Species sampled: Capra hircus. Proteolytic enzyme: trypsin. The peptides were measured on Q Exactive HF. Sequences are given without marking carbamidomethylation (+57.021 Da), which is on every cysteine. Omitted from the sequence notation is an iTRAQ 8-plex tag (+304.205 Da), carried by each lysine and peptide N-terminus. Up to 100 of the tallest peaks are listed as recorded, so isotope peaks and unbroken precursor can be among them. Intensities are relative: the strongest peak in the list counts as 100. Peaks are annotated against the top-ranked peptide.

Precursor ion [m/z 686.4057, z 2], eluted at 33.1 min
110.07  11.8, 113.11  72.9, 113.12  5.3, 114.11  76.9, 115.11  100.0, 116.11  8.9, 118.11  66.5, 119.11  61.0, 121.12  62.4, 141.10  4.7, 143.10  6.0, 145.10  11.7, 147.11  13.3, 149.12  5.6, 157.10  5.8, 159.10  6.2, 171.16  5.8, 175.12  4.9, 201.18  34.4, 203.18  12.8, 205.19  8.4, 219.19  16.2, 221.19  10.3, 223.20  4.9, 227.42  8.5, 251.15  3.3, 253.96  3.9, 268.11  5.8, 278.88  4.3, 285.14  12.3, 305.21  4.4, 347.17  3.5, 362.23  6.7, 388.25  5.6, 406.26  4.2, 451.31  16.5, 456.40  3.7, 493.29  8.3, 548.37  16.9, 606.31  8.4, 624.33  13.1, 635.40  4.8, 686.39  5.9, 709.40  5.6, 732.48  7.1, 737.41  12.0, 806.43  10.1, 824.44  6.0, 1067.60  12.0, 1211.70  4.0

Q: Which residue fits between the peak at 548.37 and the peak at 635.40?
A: Subtraction gives 87.03, which matches the residue mass of serine (S) (87.03).

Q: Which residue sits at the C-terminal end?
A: That is lysine (K).

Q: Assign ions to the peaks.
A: 113.11: reporter ion, 113.12: reporter ion, 114.11: reporter ion, 115.11: reporter ion, 116.11: reporter ion, 118.11: reporter ion, 119.11: reporter ion, 121.12: reporter ion, 406.26: b1, 451.31: y1, 493.29: b2, 548.37: y2, 606.31: b3-H2O, 624.33: b3, 635.40: y3, 737.41: b4, 806.43: b5-H2O, 824.44: b5

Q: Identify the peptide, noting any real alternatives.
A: TSMLSPK (near certain)

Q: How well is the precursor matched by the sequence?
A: The theoretical value, m/z 686.4099, yields a relative error of -6.2 ppm.

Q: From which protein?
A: Vacuolar protein sorting-associated protein 35 (VPS35, A0A452G510), residues 55 to 61 (other genes whose proteins hold it: 1).

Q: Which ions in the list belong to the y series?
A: y1, y2 and y3.